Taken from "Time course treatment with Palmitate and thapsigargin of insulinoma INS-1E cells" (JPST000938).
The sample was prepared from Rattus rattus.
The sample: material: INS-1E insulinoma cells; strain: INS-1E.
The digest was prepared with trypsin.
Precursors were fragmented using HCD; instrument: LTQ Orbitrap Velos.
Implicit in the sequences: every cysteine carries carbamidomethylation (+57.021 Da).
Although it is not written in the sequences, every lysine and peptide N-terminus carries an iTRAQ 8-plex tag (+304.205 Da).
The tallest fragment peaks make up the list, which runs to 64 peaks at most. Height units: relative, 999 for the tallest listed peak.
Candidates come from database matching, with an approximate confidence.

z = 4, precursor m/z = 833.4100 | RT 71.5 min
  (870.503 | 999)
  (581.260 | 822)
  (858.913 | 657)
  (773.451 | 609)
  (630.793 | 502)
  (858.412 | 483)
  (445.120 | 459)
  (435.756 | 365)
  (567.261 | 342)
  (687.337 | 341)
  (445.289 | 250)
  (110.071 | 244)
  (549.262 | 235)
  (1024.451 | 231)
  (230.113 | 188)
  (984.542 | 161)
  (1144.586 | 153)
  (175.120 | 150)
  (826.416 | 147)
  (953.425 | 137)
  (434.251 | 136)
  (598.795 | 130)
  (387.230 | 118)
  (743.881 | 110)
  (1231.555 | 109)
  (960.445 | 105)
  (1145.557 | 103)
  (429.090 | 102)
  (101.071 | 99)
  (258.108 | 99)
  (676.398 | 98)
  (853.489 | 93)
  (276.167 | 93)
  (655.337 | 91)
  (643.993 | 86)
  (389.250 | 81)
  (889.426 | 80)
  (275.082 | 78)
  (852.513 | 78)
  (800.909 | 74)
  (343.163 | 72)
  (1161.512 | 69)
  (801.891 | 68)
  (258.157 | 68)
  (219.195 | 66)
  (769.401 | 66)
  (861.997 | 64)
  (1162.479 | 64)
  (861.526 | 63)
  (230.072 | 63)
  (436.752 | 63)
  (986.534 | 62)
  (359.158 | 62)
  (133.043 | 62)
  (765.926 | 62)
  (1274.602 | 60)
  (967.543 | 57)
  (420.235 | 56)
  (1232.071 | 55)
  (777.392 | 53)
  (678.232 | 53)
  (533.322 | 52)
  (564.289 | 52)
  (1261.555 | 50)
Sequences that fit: {"EEM(+15.99)QDAHVILNDITQECNPPSSLITR": "secure"}
Modifications: oxidation on M3
Elemental formula: C132[13C]7H228N39[15N]O50S2
Precursor error: -2.0 ppm
Intensity explained: 71%
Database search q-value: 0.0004
Explained peaks:
  (870.503 | 999) "y8"
  (581.260 | 822) "b7^2+"
  (858.913 | 657) "b12^2+ 13C"
  (773.451 | 609) "y7"
  (630.793 | 502) "b8^2+"
  (858.412 | 483) "b12^2+"
  (445.120 | 459) "unassigned"
  (435.756 | 365) "y8^2+"
  (567.261 | 342) "unassigned"
  (687.337 | 341) "b9^2+"
  (445.289 | 250) "unassigned"
  (110.071 | 244) "imm H"
  (549.262 | 235) "unassigned"
  (1024.451 | 231) "b6"
  (230.113 | 188) "int(TQ)"
  (984.542 | 161) "y9"
  (1144.586 | 153) "y10"
  (175.120 | 150) "y1"
  (826.416 | 147) "unassigned"
  (953.425 | 137) "b5"
  (434.251 | 136) "b1"
  (598.795 | 130) "unassigned"
  (387.230 | 118) "y7^2+"
  (743.881 | 110) "b10^2+"
  (1231.555 | 109) "unassigned"
  (960.445 | 105) "b6-64"
  (1145.557 | 103) "unassigned"
  (429.090 | 102) "unassigned"
  (101.071 | 99) "imm Q"
  (258.108 | 99) "int(QE)"
  (676.398 | 98) "y6"
  (853.489 | 93) "y8-17"
  (276.167 | 93) "y2"
  (655.337 | 91) "unassigned"
  (643.993 | 86) "unassigned"
  (389.250 | 81) "y3"
  (889.426 | 80) "b5-64"
  (275.082 | 78) "int(CN)"
  (852.513 | 78) "unassigned"
  (800.909 | 74) "b11^2+"
  (343.163 | 72) "int(LND)"
  (1161.512 | 69) "b7"
  (801.891 | 68) "unassigned"
  (258.157 | 68) "y2-18"
  (219.195 | 66) "unassigned"
  (769.401 | 66) "unassigned"
  (861.997 | 64) "unassigned"
  (1162.479 | 64) "unassigned"
  (861.526 | 63) "unassigned"
  (230.072 | 63) "int(ND)"
  (436.752 | 63) "unassigned"
  (986.534 | 62) "unassigned"
  (359.158 | 62) "int(TQE)"
  (133.043 | 62) "imm C(cam)"
  (765.926 | 62) "unassigned"
  (1274.602 | 60) "unassigned"
  (967.543 | 57) "unassigned"
  (420.235 | 56) "unassigned"
  (1232.071 | 55) "unassigned"
  (777.392 | 53) "unassigned"
  (678.232 | 53) "unassigned"
  (533.322 | 52) "unassigned"
  (564.289 | 52) "unassigned"
  (1261.555 | 50) "unassigned"